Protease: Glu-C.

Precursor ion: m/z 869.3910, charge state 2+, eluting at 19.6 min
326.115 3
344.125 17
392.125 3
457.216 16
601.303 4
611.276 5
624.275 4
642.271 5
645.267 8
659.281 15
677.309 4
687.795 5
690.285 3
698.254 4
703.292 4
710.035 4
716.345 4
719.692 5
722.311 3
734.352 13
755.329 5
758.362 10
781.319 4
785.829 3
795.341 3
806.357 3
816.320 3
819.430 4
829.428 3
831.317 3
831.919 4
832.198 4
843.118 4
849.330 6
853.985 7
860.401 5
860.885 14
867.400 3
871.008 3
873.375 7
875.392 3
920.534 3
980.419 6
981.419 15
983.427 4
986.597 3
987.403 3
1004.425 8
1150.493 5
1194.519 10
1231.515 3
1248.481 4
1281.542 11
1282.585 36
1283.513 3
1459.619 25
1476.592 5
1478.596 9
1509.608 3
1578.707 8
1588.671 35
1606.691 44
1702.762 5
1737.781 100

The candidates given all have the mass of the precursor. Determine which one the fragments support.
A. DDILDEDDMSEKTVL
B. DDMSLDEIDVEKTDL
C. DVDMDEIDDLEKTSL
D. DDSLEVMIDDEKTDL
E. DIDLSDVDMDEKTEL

E, peptide DIDLSDVDMDEKTEL.

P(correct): 99%
Fragment assignments:
734.35	y6
980.42	y8
1194.52	y10
1281.54	y11
755.33	y13^2
659.28	b6
758.36	b7
873.38	b8
1004.43	b9
1248.48	b11
1606.69	b14
716.35	y6-H2O
1459.62	b13-H2O
1588.67	b14-H2O
795.34	b14-NH3^2
860.89	p-NH3^2